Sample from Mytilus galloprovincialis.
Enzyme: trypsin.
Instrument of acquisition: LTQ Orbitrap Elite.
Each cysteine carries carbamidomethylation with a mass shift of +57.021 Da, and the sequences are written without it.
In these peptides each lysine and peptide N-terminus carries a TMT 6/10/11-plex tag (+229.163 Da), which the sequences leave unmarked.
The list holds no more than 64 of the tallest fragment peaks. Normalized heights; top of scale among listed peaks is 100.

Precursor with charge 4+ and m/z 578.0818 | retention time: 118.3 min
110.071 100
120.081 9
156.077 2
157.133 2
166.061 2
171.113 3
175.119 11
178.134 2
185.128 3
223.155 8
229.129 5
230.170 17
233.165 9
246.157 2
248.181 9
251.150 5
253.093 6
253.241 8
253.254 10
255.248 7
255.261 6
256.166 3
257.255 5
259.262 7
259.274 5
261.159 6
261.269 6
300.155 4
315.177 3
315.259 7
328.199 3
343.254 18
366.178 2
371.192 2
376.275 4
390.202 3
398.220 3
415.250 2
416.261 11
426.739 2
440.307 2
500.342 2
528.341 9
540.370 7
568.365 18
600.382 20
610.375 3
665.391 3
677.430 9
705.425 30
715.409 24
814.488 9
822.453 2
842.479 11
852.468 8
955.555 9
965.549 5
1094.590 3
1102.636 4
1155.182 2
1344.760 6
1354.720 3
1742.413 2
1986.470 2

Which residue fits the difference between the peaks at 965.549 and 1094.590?
The observed gap, 129.041, agrees with the residue mass of glutamate (E), 129.043.

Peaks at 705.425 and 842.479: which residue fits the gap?
Observed difference: 137.054. Matching residue: histidine (H). Residue mass: 137.059.

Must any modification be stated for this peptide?
No, nothing to report.

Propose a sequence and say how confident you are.
IPQHHIFLELHDAIAVAR
P(correct): 99%

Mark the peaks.
110.071,imm(H)
120.081,imm(F)
157.133,internal-AI-CO
171.113,internal-AV
175.119,y_1+
185.128,internal-AI
223.155,internal-HI-CO
229.129,y_2-NH3+
230.170,tag ion
233.165,internal-IF-CO
246.157,y_2+
251.150,internal-HI
253.093,internal-HD
256.166,internal-AIA
261.159,internal-IF
300.155,internal-DAI
315.259,a_1+
328.199,y_3-NH3+
343.254,b_1+
366.178,internal-LHD
371.192,internal-DAIA
390.202,internal-FLE
398.220,internal-HIF
416.261,y_4+
426.739,y_8++
440.307,b_2+
540.370,a_3+
568.365,b_3+
600.382,y_6+
677.430,a_4+
705.425,b_4+
715.409,y_7+
814.488,a_5+
842.479,b_5+
852.468,y_8+
965.549,y_9+
1094.590,y_10+
1102.636,b_7+
1344.760,b_9+

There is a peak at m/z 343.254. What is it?
m/z 343.254 = b_1+; the first residue (I), charge 1+.

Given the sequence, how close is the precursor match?
The error is -1.1 ppm, given a calculated m/z of 578.0825.

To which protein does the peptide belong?
Solute carrier family 26, member 5 (MGAL_10B073175, A0A8B6BRP8), residues 799 to 816.